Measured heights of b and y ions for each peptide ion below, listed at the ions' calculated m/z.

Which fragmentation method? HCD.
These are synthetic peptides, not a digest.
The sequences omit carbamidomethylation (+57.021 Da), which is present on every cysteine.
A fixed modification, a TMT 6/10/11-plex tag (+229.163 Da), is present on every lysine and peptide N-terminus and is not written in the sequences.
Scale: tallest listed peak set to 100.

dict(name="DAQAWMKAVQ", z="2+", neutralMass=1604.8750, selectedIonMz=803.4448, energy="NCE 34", mass_to_charge=np.array([147.08,246.14,345.20,416.23,544.29,615.33,631.35,645.36,674.44,680.88,730.41,801.41,805.48,932.45,991.56,1062.60,1190.66,1261.69,1360.74,1459.81]), h=np.array([8,2,40,19,31,32,12,70,17,100,85,21,17,13,14,11,5,11,1,2]), assignment=["y1","y2","b1","b2","b3","b4","y9++","b7++","y4","b8++","b9++","b5","y5","b6","y6","y7","y8","y9","b8","b9"])

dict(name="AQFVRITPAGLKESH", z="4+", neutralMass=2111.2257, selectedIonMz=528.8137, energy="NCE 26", mass_to_charge=np.array([156.08,243.11,581.03,624.05,635.88,653.06]), h=np.array([36,18,27,73,9,100]), assignment=["y1","y2","b12+++","b13+++","b10++","b14+++"])

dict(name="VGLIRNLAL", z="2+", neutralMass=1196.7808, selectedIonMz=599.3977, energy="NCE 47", mass_to_charge=np.array([132.10,203.14,329.24,384.77,386.26,441.79,498.33,499.34,533.85,586.37,612.43,699.45,812.54,869.56,882.57,995.66]), h=np.array([9,8,17,22,33,12,6,100,1,7,32,5,3,14,2,1]), assignment=["y1","y2","b1","b5++","b2","b6++","b7++","b3","b8++","y5","b4","y6","y7","y8","b6","b7"])

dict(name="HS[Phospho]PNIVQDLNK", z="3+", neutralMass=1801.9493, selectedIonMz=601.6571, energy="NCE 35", mass_to_charge=np.array([267.62,367.23,373.17,376.28,429.71,479.24,490.32,534.23,543.27,600.78,603.40,718.43,745.32,846.49,858.41,945.56,957.48]), h=np.array([1,16,100,34,47,7,51,7,2,5,27,29,14,23,9,6,4]), assignment=["b2++","b1","b4++","y1","b5++","b6++","y2","b2","b7++","b8++","y3","y4","b4","y5","b5","y6","b6"])